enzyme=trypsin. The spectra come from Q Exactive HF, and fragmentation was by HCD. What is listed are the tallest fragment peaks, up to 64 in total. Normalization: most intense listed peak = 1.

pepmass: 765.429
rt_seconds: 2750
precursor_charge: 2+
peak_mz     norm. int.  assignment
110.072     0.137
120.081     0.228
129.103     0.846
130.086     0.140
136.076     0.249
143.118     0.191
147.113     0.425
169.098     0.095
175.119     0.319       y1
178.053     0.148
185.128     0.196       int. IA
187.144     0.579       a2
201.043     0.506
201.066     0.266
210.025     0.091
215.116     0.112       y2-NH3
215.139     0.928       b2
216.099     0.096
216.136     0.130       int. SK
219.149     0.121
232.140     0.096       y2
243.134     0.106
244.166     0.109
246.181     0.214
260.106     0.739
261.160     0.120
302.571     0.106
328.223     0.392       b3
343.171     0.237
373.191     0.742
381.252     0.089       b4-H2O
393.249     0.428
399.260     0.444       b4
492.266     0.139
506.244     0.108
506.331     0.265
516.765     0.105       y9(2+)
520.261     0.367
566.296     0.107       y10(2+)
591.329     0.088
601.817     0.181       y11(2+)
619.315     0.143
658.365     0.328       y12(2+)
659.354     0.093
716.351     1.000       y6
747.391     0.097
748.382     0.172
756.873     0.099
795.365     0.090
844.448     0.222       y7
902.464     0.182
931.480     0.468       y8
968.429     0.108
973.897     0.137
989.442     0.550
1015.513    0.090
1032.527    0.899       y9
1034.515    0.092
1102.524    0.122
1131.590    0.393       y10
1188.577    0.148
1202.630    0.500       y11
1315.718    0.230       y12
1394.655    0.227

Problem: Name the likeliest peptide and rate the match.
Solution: TIIAVTSKPC(cam)QVGR (0.99)

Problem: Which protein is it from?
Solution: Apolipophorin (GEV33_014302, A0A8J6LD42), residues 3190 to 3203.

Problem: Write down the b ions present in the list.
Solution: b2, b3 and b4.

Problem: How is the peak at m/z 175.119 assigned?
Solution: The ion at m/z 175.119 is y1, corresponding to the last residue (R), charge 1+.